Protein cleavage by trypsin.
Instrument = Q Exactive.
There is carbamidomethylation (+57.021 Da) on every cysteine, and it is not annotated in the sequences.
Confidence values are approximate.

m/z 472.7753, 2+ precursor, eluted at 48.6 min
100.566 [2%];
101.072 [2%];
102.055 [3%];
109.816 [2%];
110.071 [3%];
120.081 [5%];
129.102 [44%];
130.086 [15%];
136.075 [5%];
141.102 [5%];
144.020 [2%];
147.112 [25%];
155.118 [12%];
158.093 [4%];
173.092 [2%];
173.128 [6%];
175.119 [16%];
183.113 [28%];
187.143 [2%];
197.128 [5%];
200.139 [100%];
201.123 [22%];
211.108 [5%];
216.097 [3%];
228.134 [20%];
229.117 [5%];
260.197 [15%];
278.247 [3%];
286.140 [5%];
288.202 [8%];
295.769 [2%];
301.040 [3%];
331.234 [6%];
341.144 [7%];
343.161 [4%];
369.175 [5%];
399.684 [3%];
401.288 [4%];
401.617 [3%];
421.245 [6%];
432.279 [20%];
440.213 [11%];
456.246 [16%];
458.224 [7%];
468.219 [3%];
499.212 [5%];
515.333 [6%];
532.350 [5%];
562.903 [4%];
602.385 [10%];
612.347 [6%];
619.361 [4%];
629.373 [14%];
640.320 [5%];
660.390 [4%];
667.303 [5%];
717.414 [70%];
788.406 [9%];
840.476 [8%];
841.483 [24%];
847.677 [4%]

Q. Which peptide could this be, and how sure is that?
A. NLDAVTAIK
Confidence: 99%
Close rivals: none close

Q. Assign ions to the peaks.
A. 129.10 (y1-18) | 130.09 (y1-17) | 147.11 (y1) | 173.09 (internal TA) | 173.13 (internal VT-28) | 183.11 (internal VT-18) | 200.14 (a2) | 201.12 (internal VT) | 211.11 (b2-17) | 228.13 (b2) | 229.12 (internal LD) | 260.20 (y2) | 286.14 (internal DAV) | 331.23 (y3) | 343.16 (b3) | 432.28 (y4) | 602.39 (y6) | 717.41 (y7)

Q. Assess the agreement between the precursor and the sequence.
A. The error is +2.3 ppm relative to the theoretical m/z of 472.7742.

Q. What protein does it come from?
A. AT13744p (CG12020-RA, B5RIE0), residues 323 to 331 (shared; other genes: 1).

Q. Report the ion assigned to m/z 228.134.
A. m/z 228.134 is labelled b2, which refers to the first 2 residues (NL), charge 1+.